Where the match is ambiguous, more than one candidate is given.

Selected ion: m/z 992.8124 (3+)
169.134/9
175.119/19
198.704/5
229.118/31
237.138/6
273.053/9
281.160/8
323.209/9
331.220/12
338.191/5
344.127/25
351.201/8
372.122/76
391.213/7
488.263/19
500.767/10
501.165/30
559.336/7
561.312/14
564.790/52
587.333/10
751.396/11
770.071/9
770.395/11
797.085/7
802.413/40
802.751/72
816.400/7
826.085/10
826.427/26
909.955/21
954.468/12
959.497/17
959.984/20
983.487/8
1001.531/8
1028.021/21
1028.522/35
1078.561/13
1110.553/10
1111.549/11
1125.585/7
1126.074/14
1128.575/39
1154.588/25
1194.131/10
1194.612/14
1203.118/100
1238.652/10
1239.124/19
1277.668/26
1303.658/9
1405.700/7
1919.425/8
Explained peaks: {"175.119": "y1 +R", "331.220": "y2 +R", "561.312": "y4 +TE", "281.160": "y4++", "500.767": "y8++", "1128.575": "y10 +GA", "564.790": "y10++", "909.955": "y15++", "959.497": "y16++ +V", "1028.021": "y17++ +H", "1126.074": "y19++ +PV", "1154.588": "y20++ +G", "1203.118": "y21++ +P", "1238.652": "y22++ +A", "273.053": "b2 +C[Pyro-carbamidomethyl]E", "372.122": "b3 +V", "501.165": "b4 +E", "983.487": "y8-NH3", "1110.553": "y10-H2O", "1111.549": "y10-NH3", "1194.131": "y21-H2O++", "1194.612": "y21-NH3++", "344.127": "a3", "229.118": "internal-EV", "351.201": "internal-PGPV", "488.263": "internal-PGPVH", "587.333": "internal-PGPVHV", "1028.522": "y17++ isotope"}
Best hit: C[Pyro-carbamidomethyl]EVEAPGPVHVYWLLDGAPVQDTERR (prob. 75%)
Precursor neutral mass: 2975.415 Da

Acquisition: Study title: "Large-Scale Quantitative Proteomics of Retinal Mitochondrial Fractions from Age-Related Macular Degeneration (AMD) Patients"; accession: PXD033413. Species sampled: Homo sapiens. The sample: material: retinal pigment epithelium, organelle-enriched fraction; clinical group: no AMD (Minnesota Grading System stage 1). For digestion, trypsin was used. Instrument: Orbitrap Fusion Lumos.